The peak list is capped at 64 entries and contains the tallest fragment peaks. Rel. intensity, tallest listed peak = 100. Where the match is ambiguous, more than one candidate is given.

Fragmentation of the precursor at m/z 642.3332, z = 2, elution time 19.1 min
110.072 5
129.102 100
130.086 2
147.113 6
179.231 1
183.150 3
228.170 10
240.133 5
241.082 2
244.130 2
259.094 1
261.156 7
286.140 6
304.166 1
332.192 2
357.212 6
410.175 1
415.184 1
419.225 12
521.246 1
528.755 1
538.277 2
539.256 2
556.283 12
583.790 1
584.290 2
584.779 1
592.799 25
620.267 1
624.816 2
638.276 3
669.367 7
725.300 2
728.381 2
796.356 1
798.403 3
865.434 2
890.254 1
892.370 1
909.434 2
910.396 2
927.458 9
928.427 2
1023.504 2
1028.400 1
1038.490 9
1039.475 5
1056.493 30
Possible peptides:
1) VKEEEIHSANK	0.99
Mods: none
Formula: C54H90N16O20
Monoisotopic mass: 1282.6517 Da
Explained intensity: 88%
Bond coverage: 10 of 10
Source protein: Rho guanine nucleotide exchange factor 10-like protein (ARHGEF10L, Q9HCE6)
Protein's organism: Homo sapiens
Stretches of unproven order: none
Matched peaks: 129.102 y1-H2O; 1056.493 y9; 592.799 y10^2; 419.225 y4; 556.283 y5; 228.170 b2; 927.458 y8; 1038.490 y9-H2O; 261.156 y2; 669.367 y6; 147.113 y1; 357.212 b3; 110.072 immonium H; 1039.475 y9-NH3; 798.403 y7; 865.434 b7; 538.277 y5-H2O; 584.290 y10-NH3^2; 332.192 y3; 1023.504 b9; 539.256 y5-NH3; 244.130 y2-NH3; 130.086 y1-NH3; 909.434 y8-H2O; 728.381 b6; 241.082 internal EE-H2O; 583.790 y10-H2O^2; 259.094 internal EE; 410.175 internal HSAN; 528.755 y9^2

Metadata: Organism(s): Homo sapiens. Enzyme used for proteolysis: trypsin. The experiment used Q Exactive HF as its mass spectrometer.